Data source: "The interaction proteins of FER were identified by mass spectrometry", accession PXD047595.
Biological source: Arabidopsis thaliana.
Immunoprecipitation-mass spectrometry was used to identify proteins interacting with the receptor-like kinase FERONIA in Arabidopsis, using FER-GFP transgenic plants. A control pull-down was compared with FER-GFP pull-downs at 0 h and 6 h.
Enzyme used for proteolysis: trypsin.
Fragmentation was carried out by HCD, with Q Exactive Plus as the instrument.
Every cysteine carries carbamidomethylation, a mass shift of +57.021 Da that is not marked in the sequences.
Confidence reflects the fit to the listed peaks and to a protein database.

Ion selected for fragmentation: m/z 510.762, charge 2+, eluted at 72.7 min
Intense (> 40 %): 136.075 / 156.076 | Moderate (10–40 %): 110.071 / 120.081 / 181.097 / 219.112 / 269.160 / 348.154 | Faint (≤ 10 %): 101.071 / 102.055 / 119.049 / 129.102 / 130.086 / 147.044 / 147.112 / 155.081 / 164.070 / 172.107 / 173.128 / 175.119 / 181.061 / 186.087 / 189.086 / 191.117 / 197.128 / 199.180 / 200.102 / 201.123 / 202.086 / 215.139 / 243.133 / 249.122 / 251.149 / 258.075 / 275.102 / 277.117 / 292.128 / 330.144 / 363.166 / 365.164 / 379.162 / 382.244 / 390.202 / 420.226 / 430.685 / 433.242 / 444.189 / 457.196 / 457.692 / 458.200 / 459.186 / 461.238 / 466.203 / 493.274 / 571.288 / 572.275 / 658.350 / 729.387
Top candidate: YQAFELIH 95%
PTMs: none | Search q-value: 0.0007 | Termini: one end was not made by the enzyme | Stretches of unproven order: Y1-Q2, F4-E5
Annotation: Imm-Q = 101.071; Imm-E = 102.055; Imm-H = 110.071; Imm-F = 120.081; Imm-Y = 136.075; y1 = 156.076; internal QA-CO = 172.107; internal AF-CO = 191.117; internal QA = 200.102; internal EL-CO = 215.139; internal AF = 219.112; internal EL = 243.133; internal FE-CO = 249.122; y2-H2O = 251.149; y2 = 269.160; b2-NH3 = 275.102; internal FE = 277.117; b2 = 292.128; internal AFE-H2O = 330.144; internal AFE = 348.154; b3 = 363.166; y3 = 382.244; internal FEL = 390.202; y7-H2O(2+) = 420.226; internal AFEL = 461.238; y4-H2O = 493.274; y5 = 658.350; y6 = 729.387